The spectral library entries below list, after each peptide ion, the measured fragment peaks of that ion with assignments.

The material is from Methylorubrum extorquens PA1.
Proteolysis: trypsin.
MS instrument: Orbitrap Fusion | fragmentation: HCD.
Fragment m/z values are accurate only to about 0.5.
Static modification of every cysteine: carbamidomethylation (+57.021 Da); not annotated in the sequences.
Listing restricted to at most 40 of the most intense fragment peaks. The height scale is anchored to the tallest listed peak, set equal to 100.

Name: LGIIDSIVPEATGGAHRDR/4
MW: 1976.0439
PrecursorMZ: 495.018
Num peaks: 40
129.2 6
175.1 13 y1
187.2 4
200.1 13
227.1 5
228.1 6
284.0 5 b3
298.1 4
383.9 5
389.7 44 y11+++
399.3 4
435.1 4
461.8 5 y9-H2O++
465.5 4
466.3 7
468.3 4
470.8 22 y9++
471.9 4
475.0 5
480.8 18
486.4 4
489.5 20 y14+++
490.4 4
535.4 20 y10++
553.4 8
563.5 7
575.1 13 y11-H2O++ or y11-NH3++
581.4 5 b6-H2O
584.0 100 y11++
584.8 9
599.3 6 b6
600.4 5
627.3 7
633.6 8
662.4 8 b14++
694.6 5
763.5 21
886.6 4
992.5 6
993.5 4
Match confidence: 0.99

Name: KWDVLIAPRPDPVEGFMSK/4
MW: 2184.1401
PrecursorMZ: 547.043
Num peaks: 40
120.2 15 immonium F
129.2 12
147.2 8 y1
159.1 9 immonium W
169.1 8
183.2 9 y3++
201.1 7
234.1 16 y2
316.3 8
365.2 10 y3
466.2 18
484.4 8
498.2 7
505.4 7 y9++
519.2 12
529.4 11 b4
530.7 7
537.4 11
541.2 12
563.8 9
569.3 27 y5
581.9 10
618.5 9
628.3 8
638.5 12
642.4 27 b5
643.5 8 b5 M+1
646.7 100 b11++
647.8 8
680.6 54 y12++ or b18+++
681.5 13
694.7 16
695.5 57
698.4 55 y6
699.5 23 y6 M+1
716.1 28 y13++
755.5 7 b6
758.5 9
772.8 25 y14++
797.5 7 y7
Match confidence: 0.99

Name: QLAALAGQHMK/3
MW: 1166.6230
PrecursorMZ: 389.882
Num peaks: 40
115.2 28
120.2 30
129.3 41
130.2 23
143.2 22
147.1 28 y1
155.2 23
157.1 62
167.2 29
175.3 25
185.1 41
187.1 29
196.2 22
197.2 59
214.2 24 a2
249.0 22 b5++
251.2 27
267.3 26
269.2 24
278.0 23 y2
295.4 33
296.1 42
323.2 34
336.2 39 y6++
366.3 80 b4-H2O
367.1 34
409.2 23
415.2 38 y3
479.3 27 b5-H2O
497.3 21 b5
498.3 25
508.4 23
515.3 25
517.5 21
525.3 27 y4-H2O
561.5 23
565.4 35
600.3 70 y5
601.5 44
671.4 100 y6
Match confidence: 0.99